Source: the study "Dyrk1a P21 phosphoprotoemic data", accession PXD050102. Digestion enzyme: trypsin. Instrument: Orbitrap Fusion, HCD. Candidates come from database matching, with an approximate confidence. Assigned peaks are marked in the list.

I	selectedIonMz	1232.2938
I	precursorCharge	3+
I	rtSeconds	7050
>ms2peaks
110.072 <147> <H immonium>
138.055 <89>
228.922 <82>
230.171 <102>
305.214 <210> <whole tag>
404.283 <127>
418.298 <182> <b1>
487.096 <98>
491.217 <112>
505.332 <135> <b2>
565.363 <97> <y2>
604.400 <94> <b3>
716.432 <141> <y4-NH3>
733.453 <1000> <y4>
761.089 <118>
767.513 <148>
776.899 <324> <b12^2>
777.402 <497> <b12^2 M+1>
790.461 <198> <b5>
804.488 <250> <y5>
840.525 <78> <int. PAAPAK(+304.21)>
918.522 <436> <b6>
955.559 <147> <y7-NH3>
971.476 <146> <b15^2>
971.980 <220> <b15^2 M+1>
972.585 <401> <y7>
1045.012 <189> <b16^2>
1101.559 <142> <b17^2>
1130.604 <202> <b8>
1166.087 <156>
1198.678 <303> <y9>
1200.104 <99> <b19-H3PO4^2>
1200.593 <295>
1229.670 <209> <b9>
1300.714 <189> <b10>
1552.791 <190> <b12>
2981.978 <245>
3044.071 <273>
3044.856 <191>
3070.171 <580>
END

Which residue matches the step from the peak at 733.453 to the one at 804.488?
The separation is 71.035, consistent with alanine (A) at residue mass 71.037.

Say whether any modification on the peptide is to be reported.
Yes. The peptide carries the following: a TMTpro tag on the N-terminus, phosphorylation on S19 and a TMTpro tag on K27.

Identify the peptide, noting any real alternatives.
(+304.21)-LSVGEQPDVAHDPYEFLQS(+79.97)PEPAAPAK(+304.21)N
Chance of being right: 90%

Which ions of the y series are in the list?
y2, y4, y5, y7 and y9.

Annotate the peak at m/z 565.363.
The peak at m/z 565.363 belongs to y2, i.e. the last 2 residues (KN), charge 1+.

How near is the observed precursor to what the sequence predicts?
The deviation from the calculated m/z of 1232.2810 is +10.4 ppm.